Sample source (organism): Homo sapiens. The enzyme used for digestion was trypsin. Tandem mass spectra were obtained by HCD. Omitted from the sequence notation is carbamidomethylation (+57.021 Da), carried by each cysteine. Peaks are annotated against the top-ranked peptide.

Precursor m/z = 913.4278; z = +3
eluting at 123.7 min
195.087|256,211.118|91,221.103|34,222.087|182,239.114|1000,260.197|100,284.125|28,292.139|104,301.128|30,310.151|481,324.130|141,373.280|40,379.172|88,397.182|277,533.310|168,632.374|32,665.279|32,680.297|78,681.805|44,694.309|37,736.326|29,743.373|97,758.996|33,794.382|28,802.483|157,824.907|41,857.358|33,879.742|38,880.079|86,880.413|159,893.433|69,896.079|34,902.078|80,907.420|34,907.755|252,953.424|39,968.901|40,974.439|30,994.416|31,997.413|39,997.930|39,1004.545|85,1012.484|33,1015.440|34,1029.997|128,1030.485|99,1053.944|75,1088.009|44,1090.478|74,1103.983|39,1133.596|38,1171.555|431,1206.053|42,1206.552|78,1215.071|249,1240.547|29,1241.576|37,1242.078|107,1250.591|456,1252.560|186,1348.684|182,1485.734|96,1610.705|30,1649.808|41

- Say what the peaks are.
  260.197 = y2; 373.280 = y3; 533.310 = y4; 632.374 = y5; 802.483 = y7; 1004.545 = y9; 1133.596 = y10; 1348.684 = y12; 1485.734 = y13; 743.373 = y13²⁺; 824.907 = y14²⁺; 893.433 = y15²⁺; 1029.997 = y17²⁺; 1171.555 = y20²⁺; 1215.071 = y21²⁺; 1250.591 = y22²⁺; 879.742 = y23³⁺; 239.114 = b2; 310.151 = b3; 397.182 = b4; 680.297 = b7; 953.424 = b9; 1090.478 = b10; 968.901 = b17²⁺; 997.413 = b18²⁺; 1053.944 = b19²⁺; 1206.053 = y21-H2O²⁺; 1206.552 = y21-NH3²⁺; 1241.576 = y22-H2O²⁺; 1242.078 = y22-NH3²⁺; 221.103 = b2-H2O; 292.139 = b3-H2O; 379.172 = b4-H2O; 211.118 = a2; 907.420 = precursor-H2O³⁺; 907.755 = precursor-NH3³⁺; 284.125 = int PAD; 301.128 = int HY; 880.079 = y23³⁺+i; 880.413 = y23³⁺+2i

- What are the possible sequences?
  THASPADLCHYHSQESDGLVCLLK
Estimated confidence: 99%